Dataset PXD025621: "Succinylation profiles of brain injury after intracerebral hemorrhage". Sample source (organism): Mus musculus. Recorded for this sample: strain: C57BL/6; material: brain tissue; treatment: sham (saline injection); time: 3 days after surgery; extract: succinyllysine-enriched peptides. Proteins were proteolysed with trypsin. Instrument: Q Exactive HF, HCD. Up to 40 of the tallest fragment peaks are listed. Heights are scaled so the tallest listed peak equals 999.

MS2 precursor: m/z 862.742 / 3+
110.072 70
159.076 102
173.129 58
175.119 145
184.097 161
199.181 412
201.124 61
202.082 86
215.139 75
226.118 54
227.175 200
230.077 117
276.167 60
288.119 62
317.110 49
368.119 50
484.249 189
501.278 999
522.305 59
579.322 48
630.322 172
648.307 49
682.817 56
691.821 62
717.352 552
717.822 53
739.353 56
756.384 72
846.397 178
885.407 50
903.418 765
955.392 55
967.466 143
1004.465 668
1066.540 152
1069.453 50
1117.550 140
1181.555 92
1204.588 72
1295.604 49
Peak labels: y_1 at 175.119, y_2 at 276.167, y_4 at 501.278, y_5 at 630.322, y_6 at 717.352, y_7 at 846.397, y_8 at 903.418, y_9 at 1004.465, y_10 at 1117.550, y_11 at 1204.588, b_2 at 227.175, b_5 at 522.305, b_6 at 579.322, b_7 at 739.353, b_8 at 967.466, b_9 at 1066.540, b_10 at 1181.555, b_11 at 1295.604, b_11^2 at 648.307, b_12^2 at 691.821, y_4-NH3 at 484.249, y_8-H2O at 885.407, b_12-H2O^2 at 682.817, a_2 at 199.181, internal-SA at 159.076, internal-IS-CO at 173.129, internal-IS at 201.124, internal-NS at 202.082, internal-LT at 215.139, internal-PQ at 226.118, internal-DN at 230.077, internal-TGE at 288.119, internal-DNS at 317.110, immonium H at 110.072
Best hit: IISAHGC[Carbamidomethyl]K[Succinyl]VDNSSLTGESEPQTR - 0.99
Elemental formula: C105H172N32O42S
Theoretical neutral mass: 2585.2028 Da
Explained intensity: 93%
Bonds covered: 18 of 22
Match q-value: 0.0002
Protein: Sodium/potassium-transporting ATPase subunit alpha-3 (Atp1a3, Q6PIC6)
Measured neutral mass: 2585.204 Da
Residues the ladder does not order: S3-H5, P20-Q21